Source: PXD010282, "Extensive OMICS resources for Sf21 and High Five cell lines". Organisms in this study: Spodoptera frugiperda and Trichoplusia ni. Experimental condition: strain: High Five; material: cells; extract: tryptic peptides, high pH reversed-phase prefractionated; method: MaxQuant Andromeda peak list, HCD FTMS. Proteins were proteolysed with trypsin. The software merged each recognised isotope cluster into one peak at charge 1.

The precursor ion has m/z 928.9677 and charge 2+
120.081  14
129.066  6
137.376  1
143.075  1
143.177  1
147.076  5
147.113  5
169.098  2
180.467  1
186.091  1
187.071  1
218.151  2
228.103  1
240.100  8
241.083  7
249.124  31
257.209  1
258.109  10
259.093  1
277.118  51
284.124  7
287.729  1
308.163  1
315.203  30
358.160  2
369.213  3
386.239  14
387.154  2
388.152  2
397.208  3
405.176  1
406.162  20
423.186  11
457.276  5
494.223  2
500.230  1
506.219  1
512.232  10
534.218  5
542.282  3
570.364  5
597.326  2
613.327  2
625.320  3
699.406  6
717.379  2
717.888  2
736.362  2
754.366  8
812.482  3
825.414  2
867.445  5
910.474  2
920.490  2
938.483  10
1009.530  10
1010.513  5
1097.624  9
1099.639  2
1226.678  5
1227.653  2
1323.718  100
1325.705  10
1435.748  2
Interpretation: FEEQPEGIDIELAAPAK [99%]
Theoretical neutral mass: 1855.9204 Da
Explained intensity: 78%
Precursor neutral mass: 1855.921 Da
Residues the ladder does not order: F1-E2, G7-D9
Fragment assignments:
y13	1323.718
b2	277.118
a2	249.124
y3	315.203
b3	406.162
y4	386.239
immonium F	120.081
int. PEGID	512.232
int. EQ	258.109
y11	1097.624
int. EQ-H2O	240.100
int. EE-H2O	241.083
int. PEG	284.124
y7	699.406
b4	534.218
y12	1226.678
y5	457.276
y1	147.113
y6	570.364
y8	812.482
int. PEGIDI	625.320
y4-NH3	369.213
int. PEGI	397.208
y14-NH3++	717.888
y14-H2O++	717.379
b3-H2O	388.152
y2	218.151
int. AP	169.098
int. EEQ	387.154
int. DIE	358.160
y9-NH3	910.474
int. EE	259.093
int. EG	187.071